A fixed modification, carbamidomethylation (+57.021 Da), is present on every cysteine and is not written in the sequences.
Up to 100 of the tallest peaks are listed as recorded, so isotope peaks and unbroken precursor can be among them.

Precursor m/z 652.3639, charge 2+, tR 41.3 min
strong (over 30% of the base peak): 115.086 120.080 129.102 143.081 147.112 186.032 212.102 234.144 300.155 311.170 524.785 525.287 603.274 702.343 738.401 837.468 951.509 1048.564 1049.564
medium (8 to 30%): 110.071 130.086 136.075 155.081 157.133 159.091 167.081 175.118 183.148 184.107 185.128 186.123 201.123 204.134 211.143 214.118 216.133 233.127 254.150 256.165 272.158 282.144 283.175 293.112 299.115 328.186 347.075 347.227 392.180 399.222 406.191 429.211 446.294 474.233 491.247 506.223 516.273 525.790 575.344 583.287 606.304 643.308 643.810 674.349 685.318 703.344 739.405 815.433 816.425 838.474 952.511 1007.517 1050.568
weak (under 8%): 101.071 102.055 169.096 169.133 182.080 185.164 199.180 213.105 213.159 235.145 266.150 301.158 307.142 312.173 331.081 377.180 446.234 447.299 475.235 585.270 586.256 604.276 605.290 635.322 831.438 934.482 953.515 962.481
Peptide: AALPNVYEVISK, probability 0.99
PTMs: none
Error: -3.9 ppm
Matched intensity: 58%
Source protein: DNA replication licensing factor MCM5 (MCM5, P33992)
Protein positions: 326-337
Species: Homo sapiens
Measured neutral mass: 1302.713 Da
Stretches of unproven order: Y7-E8
Matched peaks:
y1 147.112
y2 234.144
y3 347.227
y4 446.294
y6 738.401
y7 837.468
y8 951.509
y9 1048.564
y9++ 524.785
b2 143.081
b3 256.165
y1-H2O 129.102
y1-NH3 130.086
y2-H2O 216.133
y8-NH3 934.482
y9-NH3++ 516.273
a2 115.086
internal PNV 311.170
internal NVY 377.180
internal VYE 392.180
internal PNVY 474.233
internal VYEV 491.247
internal NVYE 506.223
internal PNVYE 603.274
internal PNVYEV 702.343
imm(E) 102.055
imm(Y) 136.075
y2 isotope 235.145
internal PNV isotope 312.173
y4 isotope 447.299
internal PNVY isotope 475.235
y9++ isotope 525.287
y9++ 2nd isotope 525.790
internal PNVYE isotope 604.276
internal PNVYEV isotope 703.344
y6 isotope 739.405
y7 isotope 838.474
y8 isotope 952.511
y8 2nd isotope 953.515
y9 isotope 1049.564
y9 2nd isotope 1050.568

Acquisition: Organism(s): Homo sapiens. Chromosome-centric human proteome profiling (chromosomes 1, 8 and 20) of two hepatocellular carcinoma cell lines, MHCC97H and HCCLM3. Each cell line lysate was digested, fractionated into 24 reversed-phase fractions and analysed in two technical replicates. The sample: run type: fraction series; strain: MHCC97H; material: cells; health: hepatocellular carcinoma; method: Q Exactive, data-dependent LC-MS/MS. Fragmentation = HCD.